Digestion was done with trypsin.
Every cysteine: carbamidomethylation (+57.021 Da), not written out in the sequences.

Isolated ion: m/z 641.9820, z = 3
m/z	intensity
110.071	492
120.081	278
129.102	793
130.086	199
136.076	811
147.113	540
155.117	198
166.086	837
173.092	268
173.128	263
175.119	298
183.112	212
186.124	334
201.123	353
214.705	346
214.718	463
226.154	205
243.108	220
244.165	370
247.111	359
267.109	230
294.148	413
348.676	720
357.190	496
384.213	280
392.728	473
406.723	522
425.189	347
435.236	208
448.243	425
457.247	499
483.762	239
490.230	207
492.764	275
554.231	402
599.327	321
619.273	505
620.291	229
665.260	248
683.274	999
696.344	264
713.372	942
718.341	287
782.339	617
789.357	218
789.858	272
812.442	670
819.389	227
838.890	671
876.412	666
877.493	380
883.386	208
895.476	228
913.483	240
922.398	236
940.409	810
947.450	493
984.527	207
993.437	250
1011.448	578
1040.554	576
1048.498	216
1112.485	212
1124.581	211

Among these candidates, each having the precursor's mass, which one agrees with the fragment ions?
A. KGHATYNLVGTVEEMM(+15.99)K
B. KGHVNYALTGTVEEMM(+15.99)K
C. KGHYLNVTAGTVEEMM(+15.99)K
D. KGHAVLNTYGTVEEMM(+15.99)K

C; KGHYLNVTAGTVEEMM(+15.99)K.

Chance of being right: 90%
Other possibilities: KGHYLNVTAGTVEEM(+15.99)MK (5%)
Peaks accounted for, taking the likeliest candidate:
mz,ion
147.113,y1
294.148,y2
425.189,y3
554.231,y4
683.274,y5
782.339,y6
883.386,y7
940.409,y8
1011.448,y9
1112.485,y10
186.124,b2
599.327,b5
713.372,b6
357.190,b6++
812.442,b7
406.723,b7++
913.483,b8
457.247,b8++
984.527,b9
492.764,b9++
129.102,y1-H2O
130.086,y1-NH3
490.230,y4-CH4SO
619.273,y5-CH4SO
665.260,y5-H2O
718.341,y6-CH4SO
819.389,y7-CH4SO
876.412,y8-CH4SO
922.398,y8-H2O
947.450,y9-CH4SO
993.437,y9-H2O
1048.498,y10-CH4SO
696.344,b6-NH3
348.676,b6-NH3++
895.476,b8-H2O
448.243,b8-H2O++
483.762,b9-H2O++
1124.581,b11-H2O
173.092,internal-TA
173.128,internal-VT-CO
183.112,internal-VT-H2O
201.123,internal-VT
110.071,imm(H)
136.076,imm(Y)